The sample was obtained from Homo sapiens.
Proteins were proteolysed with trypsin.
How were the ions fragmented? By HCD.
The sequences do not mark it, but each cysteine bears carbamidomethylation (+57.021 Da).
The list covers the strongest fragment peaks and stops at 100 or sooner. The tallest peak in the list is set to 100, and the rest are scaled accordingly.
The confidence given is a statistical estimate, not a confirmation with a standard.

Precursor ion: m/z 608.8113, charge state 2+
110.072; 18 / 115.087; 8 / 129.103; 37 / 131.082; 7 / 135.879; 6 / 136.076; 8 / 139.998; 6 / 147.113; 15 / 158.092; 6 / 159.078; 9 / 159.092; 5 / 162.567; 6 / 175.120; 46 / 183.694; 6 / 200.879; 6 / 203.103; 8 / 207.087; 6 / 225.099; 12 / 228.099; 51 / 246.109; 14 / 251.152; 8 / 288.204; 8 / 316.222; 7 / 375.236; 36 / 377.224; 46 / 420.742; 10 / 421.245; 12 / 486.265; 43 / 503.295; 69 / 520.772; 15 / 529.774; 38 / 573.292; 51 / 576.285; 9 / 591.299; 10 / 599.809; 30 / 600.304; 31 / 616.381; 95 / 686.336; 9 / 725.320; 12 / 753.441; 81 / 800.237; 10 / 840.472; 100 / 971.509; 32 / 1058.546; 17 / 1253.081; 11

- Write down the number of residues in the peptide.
  11 residues in total.

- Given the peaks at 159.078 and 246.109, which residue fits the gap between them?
  The residue matching the gap of 87.031 is serine (S), residue mass 87.032.

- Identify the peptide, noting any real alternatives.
  #1 ASSMSHLQSLR	99%

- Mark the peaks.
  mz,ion
840.472,y7
616.381,y5
753.441,y6
503.295,y4
228.099,b3-18
573.292,y10^2
175.120,y1
377.224,y6^2
486.265,y8^2
529.774,y9^2
375.236,y3
971.509,y8
600.304,parent-17^2
599.809,parent-18^2
110.072,imm(H)
1058.546,y9
520.772,y9-18^2
246.109,b3
225.099,internal SH
420.742,y7^2
159.078,b2
288.204,y2
251.152,internal HL
131.082,a2
207.087,internal SH-18
158.092,y1-17

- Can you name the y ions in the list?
  y1, y2, y3, y4, y5, y6, y7, y8, y9 and y10.

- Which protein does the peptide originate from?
  Leucine-rich repeats and immunoglobulin-like domains protein 3 (LRIG3, Q6UXM1), residues 91 to 101.

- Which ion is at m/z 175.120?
  At m/z 175.120: y1, corresponding to the last residue (R), charge 1+.